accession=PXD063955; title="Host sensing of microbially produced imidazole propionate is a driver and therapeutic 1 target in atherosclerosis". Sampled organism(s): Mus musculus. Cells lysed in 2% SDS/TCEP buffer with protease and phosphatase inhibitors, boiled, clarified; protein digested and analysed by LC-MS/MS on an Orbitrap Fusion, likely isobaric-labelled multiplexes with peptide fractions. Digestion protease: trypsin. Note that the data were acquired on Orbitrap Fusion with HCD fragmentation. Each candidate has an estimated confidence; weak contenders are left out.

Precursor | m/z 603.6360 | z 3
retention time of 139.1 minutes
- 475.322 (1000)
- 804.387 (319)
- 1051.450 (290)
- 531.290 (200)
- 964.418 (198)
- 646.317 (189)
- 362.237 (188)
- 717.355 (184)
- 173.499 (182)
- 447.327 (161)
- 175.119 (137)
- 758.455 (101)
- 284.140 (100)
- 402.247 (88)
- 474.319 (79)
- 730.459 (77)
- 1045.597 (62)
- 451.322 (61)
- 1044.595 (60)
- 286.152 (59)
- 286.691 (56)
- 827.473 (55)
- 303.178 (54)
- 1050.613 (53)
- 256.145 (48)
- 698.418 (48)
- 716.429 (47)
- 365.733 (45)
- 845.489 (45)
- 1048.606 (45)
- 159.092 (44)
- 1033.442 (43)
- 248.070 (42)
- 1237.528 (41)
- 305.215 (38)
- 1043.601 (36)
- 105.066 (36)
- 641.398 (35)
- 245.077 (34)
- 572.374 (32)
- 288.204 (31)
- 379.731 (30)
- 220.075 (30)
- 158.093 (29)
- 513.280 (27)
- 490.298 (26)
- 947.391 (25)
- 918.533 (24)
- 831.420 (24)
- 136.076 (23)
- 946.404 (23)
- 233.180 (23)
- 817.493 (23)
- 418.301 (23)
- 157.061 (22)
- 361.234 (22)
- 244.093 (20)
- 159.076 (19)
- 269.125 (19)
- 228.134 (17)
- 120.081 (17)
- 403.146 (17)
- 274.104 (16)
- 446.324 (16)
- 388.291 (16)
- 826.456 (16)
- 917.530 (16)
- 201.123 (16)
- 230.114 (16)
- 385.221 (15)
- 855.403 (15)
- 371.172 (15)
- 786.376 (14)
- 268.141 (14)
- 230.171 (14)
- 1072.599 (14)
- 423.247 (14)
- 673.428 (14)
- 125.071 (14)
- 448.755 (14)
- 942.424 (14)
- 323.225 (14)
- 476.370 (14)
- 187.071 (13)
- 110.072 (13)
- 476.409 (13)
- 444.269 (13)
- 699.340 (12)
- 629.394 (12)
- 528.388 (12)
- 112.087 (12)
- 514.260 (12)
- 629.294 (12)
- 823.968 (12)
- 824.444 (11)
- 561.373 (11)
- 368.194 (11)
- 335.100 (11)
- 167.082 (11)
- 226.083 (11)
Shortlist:
1. (tmtpro)-GLPWSC(cam)SADEVQR (confidence 99%)
PTMs: a TMTpro tag on the N-terminus and carbamidomethylation on C6 | Monoisotopic mass: 1807.8848 Da | Matched intensity: 73% | Backbone bonds with an ion: 12 of 12 | Protein: Heterogeneous nuclear ribonucleoprotein H (Hnrnph1, O35737) | Protein positions: 17-29 | Stretches of unproven order: none
Matched peaks:
| m/z | ion |
|---|---|
| 112.087 | imm(R-NH3) |
| 158.093 | y_1-NH3 |
| 159.076 | internal SA |
| 159.092 | imm(W) |
| 175.119 | y_1 |
| 187.071 | internal AD |
| 220.075 | internal SC(cam)-CO |
| 228.134 | internal VQ |
| 245.077 | internal DE |
| 248.070 | internal SC(cam) |
| 256.145 | internal PW-CO |
| 274.104 | internal SAD |
| 284.140 | internal PW |
| 286.152 | y_2-NH3 |
| 303.178 | y_2 |
| 305.215 | cleaved tag |
| 335.100 | internal SC(cam)S |
| 362.237 | b_1 |
| 371.172 | internal PWS |
| 385.221 | y_3-NH3 |
| 402.247 | y_3 |
| 403.146 | internal SADE |
| 447.327 | a_2 |
| 475.322 | b_2 |
| 513.280 | y_4-H2O |
| 514.260 | y_4-NH3 |
| 531.290 | y_4 |
| 572.374 | b_3 |
| 629.294 | y_5-NH3 |
| 646.317 | y_5 |
| 699.340 | y_6-H2O |
| 717.355 | y_6 |
| 730.459 | a_4 |
| 758.455 | b_4 |
| 786.376 | y_7-H2O |
| 804.387 | y_7 |
| 817.493 | a_5 |
| 827.473 | b_5-H2O |
| 845.489 | b_5 |
| 946.404 | y_8-H2O |
| 947.391 | y_8-NH3 |
| 964.418 | y_8 |
| 1033.442 | y_9-H2O |
| 1051.450 | y_9 |
| 1237.528 | y_10 |